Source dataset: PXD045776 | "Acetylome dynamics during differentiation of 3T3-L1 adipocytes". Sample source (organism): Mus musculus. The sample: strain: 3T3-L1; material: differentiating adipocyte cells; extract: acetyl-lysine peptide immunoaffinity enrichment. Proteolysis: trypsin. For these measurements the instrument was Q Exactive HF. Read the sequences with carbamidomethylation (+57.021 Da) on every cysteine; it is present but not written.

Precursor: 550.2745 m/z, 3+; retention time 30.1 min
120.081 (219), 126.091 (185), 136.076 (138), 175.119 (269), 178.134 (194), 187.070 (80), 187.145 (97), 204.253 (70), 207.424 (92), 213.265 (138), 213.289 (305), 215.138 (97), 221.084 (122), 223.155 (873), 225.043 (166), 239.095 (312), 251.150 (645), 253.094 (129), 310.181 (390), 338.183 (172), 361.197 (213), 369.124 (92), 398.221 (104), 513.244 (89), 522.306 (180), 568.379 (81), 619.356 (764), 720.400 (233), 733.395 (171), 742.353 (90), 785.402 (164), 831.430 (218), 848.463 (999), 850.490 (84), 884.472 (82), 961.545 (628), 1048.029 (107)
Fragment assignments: 175.119 = y1 +R | 338.183 = y2 +Y | 522.306 = y3 +K[+56.0262] | 619.356 = y4 +P | 310.181 = y4^2 | 733.395 = y5 +N | 398.221 = b3 +FIH | 513.244 = b4 +D | 742.353 = b6 +QT | 120.081 = imm F | 136.076 = imm Y
Match: FIHDQTSSNPK[+56.0262]YR
Confidence: 0.90
Modified residues: propionylation on K11
Calculated monoisotopic mass: 1647.8005 Da
Matched intensity: 29%
Cleavages seen: 8 of 12
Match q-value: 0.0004
Organism: Mus musculus
Observed mass: 1647.802 Da
Order not shown by the fragments: F1-H3, Q5-T6